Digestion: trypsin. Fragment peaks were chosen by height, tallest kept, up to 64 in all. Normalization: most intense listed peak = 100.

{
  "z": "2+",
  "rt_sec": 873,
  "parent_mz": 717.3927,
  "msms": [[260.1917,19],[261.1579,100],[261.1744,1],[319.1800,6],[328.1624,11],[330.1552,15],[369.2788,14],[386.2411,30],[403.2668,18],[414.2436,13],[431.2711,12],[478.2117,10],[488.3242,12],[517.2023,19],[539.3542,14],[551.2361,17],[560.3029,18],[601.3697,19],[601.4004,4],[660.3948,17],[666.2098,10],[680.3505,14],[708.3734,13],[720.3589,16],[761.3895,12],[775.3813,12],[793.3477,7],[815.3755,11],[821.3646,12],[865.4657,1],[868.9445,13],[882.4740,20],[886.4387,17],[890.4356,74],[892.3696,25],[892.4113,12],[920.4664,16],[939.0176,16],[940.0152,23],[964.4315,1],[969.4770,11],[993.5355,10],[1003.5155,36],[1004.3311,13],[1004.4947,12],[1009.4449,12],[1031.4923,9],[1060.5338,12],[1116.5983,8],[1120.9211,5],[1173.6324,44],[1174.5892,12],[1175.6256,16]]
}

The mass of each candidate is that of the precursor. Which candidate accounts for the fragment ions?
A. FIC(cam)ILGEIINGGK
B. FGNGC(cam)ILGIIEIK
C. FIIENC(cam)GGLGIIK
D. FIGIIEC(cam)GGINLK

FIGIIEC(cam)GGINLK, candidate D.

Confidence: very strong, 99%
Assigned peaks: 260.1917: y2; 601.3697: y6; 761.3895: y7; 1003.5155: y9; 1116.5983: y10; 1173.6324: y11; 261.1579: b2; 431.2711: b4; 890.4356: b8; 1060.5338: b10; 1174.5892: b11; 403.2668: a4; 708.3734: parent-H2O++